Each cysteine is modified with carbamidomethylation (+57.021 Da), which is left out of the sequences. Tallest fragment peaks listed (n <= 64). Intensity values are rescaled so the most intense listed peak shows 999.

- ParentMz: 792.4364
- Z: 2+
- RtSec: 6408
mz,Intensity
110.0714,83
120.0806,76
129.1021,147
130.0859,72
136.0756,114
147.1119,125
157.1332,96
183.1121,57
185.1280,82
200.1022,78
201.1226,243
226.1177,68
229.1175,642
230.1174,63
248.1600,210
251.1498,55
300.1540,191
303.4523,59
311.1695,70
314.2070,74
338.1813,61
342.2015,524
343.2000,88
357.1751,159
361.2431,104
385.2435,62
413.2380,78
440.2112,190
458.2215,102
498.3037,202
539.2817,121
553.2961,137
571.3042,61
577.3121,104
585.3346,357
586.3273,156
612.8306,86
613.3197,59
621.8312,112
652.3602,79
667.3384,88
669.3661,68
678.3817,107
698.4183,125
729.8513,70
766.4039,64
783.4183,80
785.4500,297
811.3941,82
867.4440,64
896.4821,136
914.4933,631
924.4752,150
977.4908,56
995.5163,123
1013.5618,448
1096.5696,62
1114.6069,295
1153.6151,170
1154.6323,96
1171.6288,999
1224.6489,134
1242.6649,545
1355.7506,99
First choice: IDIAGTVESISHITK, 99%
Theoretical neutral mass: 1582.8566 Da; Error: +1.0 ppm; Matched intensity: 78%; Cleavages seen: 13 of 14; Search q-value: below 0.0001; Protein match: Processing protease (BATR1942_06235, A0ABM5LWW2); Protein positions: 171-185; Taxon: Bacillus atrophaeus; Observed mass: 1582.858 Da
Annotation:
mz,ion
110.0714,imm(H)
129.1021,y1-H2O
130.0859,y1-NH3
147.1119,y1
157.1332,int IA-CO
185.1280,int IA
201.1226,a2
229.1175,b2
248.1600,y2
251.1498,int HI
300.1540,int DIA
314.2070,a3
338.1813,int ISH
342.2015,b3
357.1751,int DIAG
361.2431,y3
385.2435,a4
413.2380,b4
498.3037,y4
553.2961,b6-H2O
571.3042,b6
577.3121,y11-H2O^2+
585.3346,y5
612.8306,y12-H2O^2+
613.3197,y12-NH3^2+
621.8312,y12^2+
652.3602,b7-H2O
678.3817,y13^2+
698.4183,y6
785.4500,y7
896.4821,y8-H2O
914.4933,y8
1013.5618,y9
1114.6069,y10
1153.6151,y11-H2O
1171.6288,y11
1224.6489,y12-H2O
1242.6649,y12
1355.7506,y13

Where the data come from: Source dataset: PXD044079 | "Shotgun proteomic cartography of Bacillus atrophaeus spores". Origin (species): Bacillus atrophaeus ATCC 9372. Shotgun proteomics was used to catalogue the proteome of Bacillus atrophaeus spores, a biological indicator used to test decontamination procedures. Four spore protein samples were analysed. The sample: strain: ATCC 9372; material: spores; extract: SDS-PAGE single band, trypsin digest. For digestion, trypsin was used. Instrument = Q Exactive HF.